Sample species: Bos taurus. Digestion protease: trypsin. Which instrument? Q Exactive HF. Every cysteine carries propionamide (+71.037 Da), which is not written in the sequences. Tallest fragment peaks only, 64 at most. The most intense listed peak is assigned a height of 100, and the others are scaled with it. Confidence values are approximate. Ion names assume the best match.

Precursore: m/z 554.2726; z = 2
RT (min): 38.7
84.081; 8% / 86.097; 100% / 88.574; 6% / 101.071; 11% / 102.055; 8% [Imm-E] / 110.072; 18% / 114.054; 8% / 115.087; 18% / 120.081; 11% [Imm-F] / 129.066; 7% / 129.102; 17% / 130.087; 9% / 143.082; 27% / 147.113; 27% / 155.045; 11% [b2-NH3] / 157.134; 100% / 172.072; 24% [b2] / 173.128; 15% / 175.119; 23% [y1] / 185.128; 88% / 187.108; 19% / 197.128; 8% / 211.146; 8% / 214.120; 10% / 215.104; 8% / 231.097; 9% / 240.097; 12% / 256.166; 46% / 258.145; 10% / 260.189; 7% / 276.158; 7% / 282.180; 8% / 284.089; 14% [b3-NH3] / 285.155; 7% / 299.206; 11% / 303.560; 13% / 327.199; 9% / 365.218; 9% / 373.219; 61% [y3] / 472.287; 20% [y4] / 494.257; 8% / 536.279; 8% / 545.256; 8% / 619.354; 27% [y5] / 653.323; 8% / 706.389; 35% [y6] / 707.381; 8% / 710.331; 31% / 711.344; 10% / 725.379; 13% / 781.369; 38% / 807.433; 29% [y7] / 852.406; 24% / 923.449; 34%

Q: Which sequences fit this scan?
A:
1) GNETSFVPTR (near certain)
Probably mixed in: ALAAAGYDVEK, charge 2, m/z 554.29; its peaks: y1 147.113, b2 185.128, b3 256.166, y6 710.331, y7 781.369, y8 852.406, y9 923.449